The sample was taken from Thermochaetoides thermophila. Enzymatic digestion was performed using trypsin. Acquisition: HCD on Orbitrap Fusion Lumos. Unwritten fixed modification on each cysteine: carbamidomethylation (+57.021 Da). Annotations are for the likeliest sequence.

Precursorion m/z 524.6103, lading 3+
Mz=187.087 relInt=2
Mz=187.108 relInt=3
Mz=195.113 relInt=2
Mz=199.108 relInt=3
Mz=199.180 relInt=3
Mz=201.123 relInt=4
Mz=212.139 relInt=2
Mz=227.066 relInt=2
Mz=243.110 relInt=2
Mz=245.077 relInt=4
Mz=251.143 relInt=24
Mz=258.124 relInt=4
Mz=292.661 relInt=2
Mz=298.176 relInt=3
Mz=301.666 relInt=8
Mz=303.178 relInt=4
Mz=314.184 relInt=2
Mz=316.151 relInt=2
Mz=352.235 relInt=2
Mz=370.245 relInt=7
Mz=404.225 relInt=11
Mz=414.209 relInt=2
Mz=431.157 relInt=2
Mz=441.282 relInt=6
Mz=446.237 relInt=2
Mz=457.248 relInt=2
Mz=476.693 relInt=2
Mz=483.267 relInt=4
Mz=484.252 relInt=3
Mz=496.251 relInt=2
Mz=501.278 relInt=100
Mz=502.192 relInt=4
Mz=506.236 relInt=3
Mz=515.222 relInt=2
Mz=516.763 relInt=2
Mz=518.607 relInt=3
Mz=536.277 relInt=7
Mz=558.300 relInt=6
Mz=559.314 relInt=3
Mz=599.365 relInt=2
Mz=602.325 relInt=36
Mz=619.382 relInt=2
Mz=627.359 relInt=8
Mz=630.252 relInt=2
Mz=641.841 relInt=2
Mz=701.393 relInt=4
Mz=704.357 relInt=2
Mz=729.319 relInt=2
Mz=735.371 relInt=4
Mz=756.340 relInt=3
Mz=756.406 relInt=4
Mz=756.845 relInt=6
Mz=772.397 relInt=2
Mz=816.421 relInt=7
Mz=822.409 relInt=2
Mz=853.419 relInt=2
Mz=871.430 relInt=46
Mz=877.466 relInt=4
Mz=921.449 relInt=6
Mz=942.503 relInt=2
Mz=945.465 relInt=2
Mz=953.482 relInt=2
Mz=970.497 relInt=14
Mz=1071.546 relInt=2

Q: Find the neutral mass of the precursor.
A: Mass (neutral) 1570.809 Da, computed as (m/z − 1.00728) × 3.

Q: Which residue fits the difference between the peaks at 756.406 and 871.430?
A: The step is 115.024; aspartate (D) has residue mass 115.027 and matches it.

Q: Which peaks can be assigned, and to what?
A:
501.278  y4
871.430  b7
602.325  y5
251.143  y4++
970.497  b8
404.225  y3
627.359  b5
301.666  y5++
816.421  y7
536.277  b9++
370.245  b3
441.282  b4
483.267  y4-H2O
303.178  y2
756.406  b6
258.124  int AW
502.192  int AWED
245.077  int ED
701.393  y6
201.123  int VT
484.252  y4-NH3
518.607  p-H2O+++
199.108  int TP
298.176  int VTP
1071.546  b9
292.661  y5-H2O++
212.139  b4-H2O++
942.503  a8
227.066  int ED-H2O
431.157  int WED
853.419  b7-H2O
599.365  a5
314.184  b5++
316.151  int DVT
945.465  y8
515.222  int QAWE
352.235  b3-H2O

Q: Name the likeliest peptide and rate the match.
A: KIQAWEDVTPTQR
Certainty: 99%

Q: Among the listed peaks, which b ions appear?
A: b3, b4, b5, b6, b7, b8 and b9.

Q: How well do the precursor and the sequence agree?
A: m/z (calc) = 524.6107; error = -0.8 ppm.

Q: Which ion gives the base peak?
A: The peak at m/z 501.278 is y4: the last 4 residues (PTQR), charge 1+.

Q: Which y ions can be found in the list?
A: y2, y3, y4, y5, y6, y7 and y8.